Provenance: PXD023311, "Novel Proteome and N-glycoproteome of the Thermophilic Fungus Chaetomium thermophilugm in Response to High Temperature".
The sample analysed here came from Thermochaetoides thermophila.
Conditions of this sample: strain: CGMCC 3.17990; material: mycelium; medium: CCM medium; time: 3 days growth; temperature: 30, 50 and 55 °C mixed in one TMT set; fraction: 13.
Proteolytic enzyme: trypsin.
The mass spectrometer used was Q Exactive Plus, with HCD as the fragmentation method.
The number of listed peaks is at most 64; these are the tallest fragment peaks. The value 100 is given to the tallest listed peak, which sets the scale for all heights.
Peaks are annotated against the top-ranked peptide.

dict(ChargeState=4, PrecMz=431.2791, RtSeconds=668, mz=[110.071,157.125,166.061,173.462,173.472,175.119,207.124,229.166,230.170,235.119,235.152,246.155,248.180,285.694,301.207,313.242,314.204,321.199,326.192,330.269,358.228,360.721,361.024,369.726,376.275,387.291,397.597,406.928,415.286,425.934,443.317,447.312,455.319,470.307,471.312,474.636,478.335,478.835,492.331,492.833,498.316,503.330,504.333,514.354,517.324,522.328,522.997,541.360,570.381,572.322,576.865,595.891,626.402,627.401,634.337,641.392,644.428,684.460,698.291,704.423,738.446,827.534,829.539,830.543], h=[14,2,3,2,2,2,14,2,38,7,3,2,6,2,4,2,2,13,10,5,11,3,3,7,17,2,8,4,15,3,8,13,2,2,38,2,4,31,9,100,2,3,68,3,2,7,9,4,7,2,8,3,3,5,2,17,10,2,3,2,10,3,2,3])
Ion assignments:
110.071,imm(H)
207.124,internal PH-CO
230.170,whole tag
235.119,internal PH
301.207,b1
321.199,y4 2+
358.228,b2
369.726,y5 2+
376.275,y1
387.291,internal GK[TMT6plex]-CO
406.928,b8 3+
415.286,internal GK[TMT6plex]
425.934,b9 3+
443.317,a3
447.312,y2
455.319,internal K[TMT6plex]P
471.312,b3
474.636,y10 3+
492.833,b6 2+
504.333,y3
514.354,internal VGK[TMT6plex]
541.360,b7 2+
570.381,b4
576.865,y7 2+
626.402,y8 2+
627.401,b5
641.392,y4
738.446,y5
Proposed sequence: [TMT6plex]-AGLVGK[TMT6plex]PHGAK[TMT6plex]
Probability: 0.99
Close rivals: none
Mods: a TMT 6/10/11-plex tag on the N-terminus, a TMT 6/10/11-plex tag on K6 and a TMT 6/10/11-plex tag on K11; Explained intensity: 74%; From protein: Uncharacterized protein (CTHT_0034830, G0S6G4)